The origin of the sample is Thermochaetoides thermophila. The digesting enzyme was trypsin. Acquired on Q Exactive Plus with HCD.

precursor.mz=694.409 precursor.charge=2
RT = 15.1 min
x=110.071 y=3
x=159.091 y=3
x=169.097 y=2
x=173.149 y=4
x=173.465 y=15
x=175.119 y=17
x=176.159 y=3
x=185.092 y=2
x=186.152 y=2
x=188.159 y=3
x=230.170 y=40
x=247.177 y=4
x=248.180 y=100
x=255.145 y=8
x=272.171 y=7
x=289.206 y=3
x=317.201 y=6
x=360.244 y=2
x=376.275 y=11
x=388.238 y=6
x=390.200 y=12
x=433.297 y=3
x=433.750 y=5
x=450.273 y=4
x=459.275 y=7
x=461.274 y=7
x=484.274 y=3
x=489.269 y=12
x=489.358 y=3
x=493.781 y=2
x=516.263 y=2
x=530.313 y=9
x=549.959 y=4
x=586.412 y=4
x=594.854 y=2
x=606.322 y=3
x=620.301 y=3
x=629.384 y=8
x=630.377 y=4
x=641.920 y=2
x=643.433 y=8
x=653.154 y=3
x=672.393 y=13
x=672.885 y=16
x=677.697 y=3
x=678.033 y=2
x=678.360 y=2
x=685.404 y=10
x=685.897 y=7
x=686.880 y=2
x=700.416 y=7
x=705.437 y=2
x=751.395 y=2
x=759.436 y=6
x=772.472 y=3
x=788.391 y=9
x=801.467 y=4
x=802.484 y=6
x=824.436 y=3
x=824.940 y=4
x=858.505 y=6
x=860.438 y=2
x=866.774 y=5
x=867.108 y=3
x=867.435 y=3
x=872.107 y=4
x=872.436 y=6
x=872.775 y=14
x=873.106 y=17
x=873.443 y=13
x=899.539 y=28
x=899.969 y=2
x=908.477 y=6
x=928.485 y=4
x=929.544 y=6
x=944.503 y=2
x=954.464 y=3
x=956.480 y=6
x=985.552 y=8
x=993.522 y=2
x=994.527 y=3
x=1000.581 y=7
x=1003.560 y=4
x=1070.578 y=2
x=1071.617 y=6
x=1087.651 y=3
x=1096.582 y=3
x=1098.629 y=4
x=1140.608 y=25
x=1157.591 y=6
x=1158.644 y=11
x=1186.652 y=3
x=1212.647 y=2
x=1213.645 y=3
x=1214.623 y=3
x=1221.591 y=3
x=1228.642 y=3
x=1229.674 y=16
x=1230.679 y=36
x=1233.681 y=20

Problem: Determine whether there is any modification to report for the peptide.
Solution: Yes, record a TMT 6/10/11-plex tag on the N-terminus.

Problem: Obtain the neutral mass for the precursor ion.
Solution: 1386.803 Da, i.e. (m/z − 1.00728) × 2.

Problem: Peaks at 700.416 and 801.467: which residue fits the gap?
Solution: Gap of 101.051 observed, consistent with residue mass 101.048 for threonine (T).

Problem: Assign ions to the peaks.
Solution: y1+ at 175.119 | y2+ at 272.171 | y7+ at 759.436 | y8+ at 858.505 | y9+ at 929.544 | y10+ at 1000.581 | y11+ at 1071.617 | b1+ at 317.201 | b2+ at 388.238 | b3+ at 459.275 | b4+ at 530.313 | b5+ at 629.384 | b6+ at 700.416 | b7+ at 801.467 | b9+ at 1003.560 | y2-NH3+ at 255.145 | b9-H2O+ at 985.552 | b10-H2O+ at 1098.629 | a1+ at 289.206 | a2+ at 360.244 | p-H2O++ at 685.404 | p-NH3++ at 685.897 | whole tag at 230.170

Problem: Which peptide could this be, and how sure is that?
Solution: [+229.1629]-SAAAVATTTIPR - 0.99

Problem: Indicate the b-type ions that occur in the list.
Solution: b1, b2, b3, b4, b5, b6, b7 and b9.

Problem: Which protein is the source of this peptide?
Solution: Coenzyme Q-binding protein COQ10 START domain-containing protein (CTHT_0066720, G0SGL1, Chaetomium thermophilum), residues 222 to 233.

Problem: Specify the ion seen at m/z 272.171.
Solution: m/z 272.171 is y2+: the last 2 residues (PR), charge 1+.

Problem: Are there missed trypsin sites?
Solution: None present.